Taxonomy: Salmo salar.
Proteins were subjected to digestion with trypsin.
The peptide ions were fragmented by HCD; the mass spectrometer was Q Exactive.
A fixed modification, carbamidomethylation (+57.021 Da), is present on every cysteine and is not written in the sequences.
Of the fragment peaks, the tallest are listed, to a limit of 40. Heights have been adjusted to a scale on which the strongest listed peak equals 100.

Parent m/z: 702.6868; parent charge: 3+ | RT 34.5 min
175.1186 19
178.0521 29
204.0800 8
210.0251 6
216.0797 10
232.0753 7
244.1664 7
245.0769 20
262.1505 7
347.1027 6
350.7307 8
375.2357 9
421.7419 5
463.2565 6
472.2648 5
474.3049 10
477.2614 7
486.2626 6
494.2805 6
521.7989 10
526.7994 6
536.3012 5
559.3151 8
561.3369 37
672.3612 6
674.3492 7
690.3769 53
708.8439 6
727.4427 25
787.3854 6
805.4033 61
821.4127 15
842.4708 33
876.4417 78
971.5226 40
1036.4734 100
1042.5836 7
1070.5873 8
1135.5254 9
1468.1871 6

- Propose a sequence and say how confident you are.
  {"ERKTLVDEVCADESVLSR": 0.99}

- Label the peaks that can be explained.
  175.1186 is y1; 204.0800 is CA-CO internal; 232.0753 is CA internal; 245.0769 is DE internal; 262.1505 is y2; 347.1027 is CAD internal; 375.2357 is y3; 421.7419 is b7 2+; 474.3049 is y4; 477.2614 is b8-H2O 2+; 486.2626 is b8 2+; 526.7994 is b9-H2O 2+; 561.3369 is y5; 672.3612 is y6-H2O; 690.3769 is y6; 708.8439 is b12 2+; 727.4427 is b6; 787.3854 is y7-H2O; 805.4033 is y7; 842.4708 is b7; 876.4417 is y8; 971.5226 is b8; 1036.4734 is y9; 1042.5836 is a9; 1070.5873 is b9; 1135.5254 is y10

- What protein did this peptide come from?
  Albumin 1 (alb1, P21848), residues 274 to 291 (shared; other genes: 1).

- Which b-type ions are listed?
  b6, b7, b8, b9 and b12.